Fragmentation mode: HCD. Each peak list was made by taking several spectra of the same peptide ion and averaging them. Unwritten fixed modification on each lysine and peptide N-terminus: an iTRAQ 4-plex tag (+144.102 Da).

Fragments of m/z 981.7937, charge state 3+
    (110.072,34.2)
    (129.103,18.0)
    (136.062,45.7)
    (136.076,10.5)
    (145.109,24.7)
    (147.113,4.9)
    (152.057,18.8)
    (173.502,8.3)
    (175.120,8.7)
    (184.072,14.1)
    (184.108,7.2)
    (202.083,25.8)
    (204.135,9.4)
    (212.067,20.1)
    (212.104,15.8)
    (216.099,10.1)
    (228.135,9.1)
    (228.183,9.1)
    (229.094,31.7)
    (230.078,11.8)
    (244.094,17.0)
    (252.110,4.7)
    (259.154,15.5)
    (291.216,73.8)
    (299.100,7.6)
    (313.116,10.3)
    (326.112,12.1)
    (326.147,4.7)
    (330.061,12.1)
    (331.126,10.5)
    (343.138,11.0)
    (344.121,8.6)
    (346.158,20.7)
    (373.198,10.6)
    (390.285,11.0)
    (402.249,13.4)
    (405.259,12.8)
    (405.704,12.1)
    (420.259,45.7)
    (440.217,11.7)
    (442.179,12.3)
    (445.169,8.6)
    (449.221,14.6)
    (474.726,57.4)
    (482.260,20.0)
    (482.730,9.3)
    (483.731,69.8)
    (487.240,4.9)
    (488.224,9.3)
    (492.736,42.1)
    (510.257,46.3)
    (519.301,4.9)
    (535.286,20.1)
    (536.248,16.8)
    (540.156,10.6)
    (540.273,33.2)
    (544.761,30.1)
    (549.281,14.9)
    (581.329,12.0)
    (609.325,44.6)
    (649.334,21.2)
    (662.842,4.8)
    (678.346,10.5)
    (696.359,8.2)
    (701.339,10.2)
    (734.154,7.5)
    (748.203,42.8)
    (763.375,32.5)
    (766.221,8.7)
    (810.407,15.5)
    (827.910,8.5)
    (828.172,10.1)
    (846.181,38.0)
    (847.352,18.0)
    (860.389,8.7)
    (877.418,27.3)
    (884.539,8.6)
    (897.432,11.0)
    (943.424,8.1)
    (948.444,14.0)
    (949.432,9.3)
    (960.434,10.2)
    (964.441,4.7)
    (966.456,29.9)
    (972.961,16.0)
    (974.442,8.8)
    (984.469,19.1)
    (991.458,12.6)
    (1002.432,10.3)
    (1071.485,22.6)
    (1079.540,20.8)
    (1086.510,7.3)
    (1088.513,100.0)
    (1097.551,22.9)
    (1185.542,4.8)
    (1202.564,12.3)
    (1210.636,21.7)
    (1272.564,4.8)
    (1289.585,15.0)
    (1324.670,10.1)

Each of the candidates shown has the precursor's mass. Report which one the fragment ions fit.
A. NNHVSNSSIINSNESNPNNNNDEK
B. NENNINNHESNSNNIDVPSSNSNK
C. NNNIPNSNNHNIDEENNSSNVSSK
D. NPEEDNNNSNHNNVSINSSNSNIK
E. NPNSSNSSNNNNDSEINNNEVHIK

A. Looking at matched b and y ions, we get 28 for A, 5 for B, 5 for C, 4 for D and 3 for E.

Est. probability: 99%
Explained peaks:
110.072: H immonium
145.109: tag ion
184.072: internal SN-H2O
184.108: internal NP-CO
202.083: internal SN
212.104: internal NP
216.099: internal NE-CO
228.135: internal IN
229.094: internal NN
230.078: internal ND
244.094: internal NE
252.110: internal NH
259.154: b1+
291.216: y1+
313.116: internal SNE-H2O
326.147: internal NPN
331.126: internal SNE
343.138: internal NNN
344.121: internal NND
373.198: b2+
402.249: y2-H2O+
405.704: b6++
420.259: y2+
440.217: b7-H2O++
445.169: internal NSNE
449.221: b7++
482.260: a3+
483.731: b8-H2O++
492.736: b8++
510.257: b3+
535.286: y3+
536.248: y8-NH3++
540.273: b9-H2O++
544.761: y8++
549.281: b9++
581.329: a4+
609.325: b4+
649.334: y4+
662.842: b11++
678.346: b5-H2O+
696.359: b5+
763.375: y5+
810.407: b6+
827.910: b14++
860.389: y6-NH3+
877.418: y6+
897.432: b7+
966.456: b8-H2O+
974.442: y7-NH3+
984.469: b8+
991.458: y7+
1071.485: y8-NH3+
1079.540: b9-H2O+
1088.513: y8+
1097.551: b9+
1185.542: y9-NH3+
1202.564: y9+
1210.636: b10+
1272.564: y10-NH3+
1289.585: y10+
1324.670: b11+